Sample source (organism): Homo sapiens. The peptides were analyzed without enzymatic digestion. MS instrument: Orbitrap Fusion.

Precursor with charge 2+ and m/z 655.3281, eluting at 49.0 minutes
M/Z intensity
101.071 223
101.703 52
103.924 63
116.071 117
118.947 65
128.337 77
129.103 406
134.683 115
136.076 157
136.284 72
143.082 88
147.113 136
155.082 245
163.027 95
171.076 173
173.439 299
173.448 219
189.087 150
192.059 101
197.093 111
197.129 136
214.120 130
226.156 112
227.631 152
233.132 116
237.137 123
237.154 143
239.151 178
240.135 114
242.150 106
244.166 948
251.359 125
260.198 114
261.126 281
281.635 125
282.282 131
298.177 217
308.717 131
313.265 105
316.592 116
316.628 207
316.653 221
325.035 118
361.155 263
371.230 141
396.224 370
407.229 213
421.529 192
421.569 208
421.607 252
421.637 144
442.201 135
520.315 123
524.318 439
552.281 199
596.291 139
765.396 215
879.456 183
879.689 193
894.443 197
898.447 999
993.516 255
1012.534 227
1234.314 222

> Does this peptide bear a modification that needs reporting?
No, there is none to report.

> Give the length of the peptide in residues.
The peptide is 11 residues long.

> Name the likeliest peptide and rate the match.
1. STQVENMLYPK, 0.99

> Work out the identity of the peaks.
101.071 immonium Q
129.103 y1-18
136.076 immonium Y
147.113 y1
171.076 b2-18
189.087 b2
226.156 y2-18
244.166 y2
407.229 y3
520.315 y4
552.281 y9-18^2+
765.396 y6
894.443 y7
993.516 y8

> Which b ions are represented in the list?
b2.

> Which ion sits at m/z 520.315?
It is y4 at m/z 520.315: the last 4 residues (LYPK), charge 1+.

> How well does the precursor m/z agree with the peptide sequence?
Expected m/z 655.3265; deviation +2.5 ppm.

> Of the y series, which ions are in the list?
y1, y2, y3, y4, y6, y7 and y8.